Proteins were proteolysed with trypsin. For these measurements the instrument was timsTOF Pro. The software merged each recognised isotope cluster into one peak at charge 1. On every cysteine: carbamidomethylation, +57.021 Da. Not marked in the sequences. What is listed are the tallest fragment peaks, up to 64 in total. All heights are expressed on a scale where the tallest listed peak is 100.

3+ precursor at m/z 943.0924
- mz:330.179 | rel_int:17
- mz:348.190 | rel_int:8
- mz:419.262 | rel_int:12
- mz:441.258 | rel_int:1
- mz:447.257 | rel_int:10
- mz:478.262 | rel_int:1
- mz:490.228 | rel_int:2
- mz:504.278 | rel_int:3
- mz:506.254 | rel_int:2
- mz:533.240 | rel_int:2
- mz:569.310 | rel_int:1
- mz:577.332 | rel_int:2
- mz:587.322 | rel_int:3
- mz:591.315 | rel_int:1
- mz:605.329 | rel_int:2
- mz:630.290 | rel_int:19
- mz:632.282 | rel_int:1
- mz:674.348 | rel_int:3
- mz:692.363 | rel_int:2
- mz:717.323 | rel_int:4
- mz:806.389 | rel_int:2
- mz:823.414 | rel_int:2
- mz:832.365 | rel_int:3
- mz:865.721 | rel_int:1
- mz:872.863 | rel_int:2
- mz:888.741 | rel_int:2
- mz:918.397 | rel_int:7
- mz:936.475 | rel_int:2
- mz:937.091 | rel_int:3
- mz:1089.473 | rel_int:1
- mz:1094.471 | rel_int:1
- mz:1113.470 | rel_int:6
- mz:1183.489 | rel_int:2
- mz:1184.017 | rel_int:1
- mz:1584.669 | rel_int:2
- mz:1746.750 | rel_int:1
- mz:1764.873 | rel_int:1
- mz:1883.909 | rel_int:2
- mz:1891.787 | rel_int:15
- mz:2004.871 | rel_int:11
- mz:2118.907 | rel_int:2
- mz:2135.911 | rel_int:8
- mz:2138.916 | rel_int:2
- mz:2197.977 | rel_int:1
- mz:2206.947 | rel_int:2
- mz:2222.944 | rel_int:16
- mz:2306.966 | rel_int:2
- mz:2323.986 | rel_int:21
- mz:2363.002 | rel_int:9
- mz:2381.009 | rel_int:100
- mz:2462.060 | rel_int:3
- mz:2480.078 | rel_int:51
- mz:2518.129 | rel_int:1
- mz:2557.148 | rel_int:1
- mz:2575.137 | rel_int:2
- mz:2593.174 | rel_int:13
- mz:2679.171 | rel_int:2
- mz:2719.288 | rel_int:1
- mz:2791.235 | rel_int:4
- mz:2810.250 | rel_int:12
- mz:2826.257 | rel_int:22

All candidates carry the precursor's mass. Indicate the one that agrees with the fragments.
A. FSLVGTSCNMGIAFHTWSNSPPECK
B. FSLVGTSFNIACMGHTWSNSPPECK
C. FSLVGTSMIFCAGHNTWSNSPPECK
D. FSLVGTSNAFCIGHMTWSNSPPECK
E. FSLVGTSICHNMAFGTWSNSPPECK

FSLVGTSMIFCAGHNTWSNSPPECK, labeled C. The b and y ion matches total 16 for A, 16 for B, 21 for C, 17 for D and 16 for E.

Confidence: 99%
Ion assignments: 533.24 [y(4)+]; 630.29 [y(5)+]; 717.32 [y(6)+]; 918.40 [y(8)+]; 1584.67 [y(14)+]; 872.86 [y(15)++]; 1891.79 [y(16)+]; 2004.87 [y(17)+]; 2135.91 [y(18)+]; 2222.94 [y(19)+]; 2323.99 [y(20)+]; 2381.01 [y(21)+]; 2480.08 [y(22)+]; 2593.17 [y(23)+]; 348.19 [b(3)+]; 447.26 [b(4)+]; 504.28 [b(5)+]; 605.33 [b(6)+]; 692.36 [b(7)+]; 936.48 [b(9)+]; 2197.98 [b(20)+]; 2306.97 [y(20)-NH3+]; 2363.00 [y(21)-H2O+]; 2462.06 [y(22)-H2O+]; 2575.14 [y(23)-H2O+]; 330.18 [b(3)-H2O+]; 587.32 [b(6)-H2O+]; 674.35 [b(7)-H2O+]; 419.26 [a(4)+]; 577.33 [a(6)+]; 937.09 [prec-H2O+++]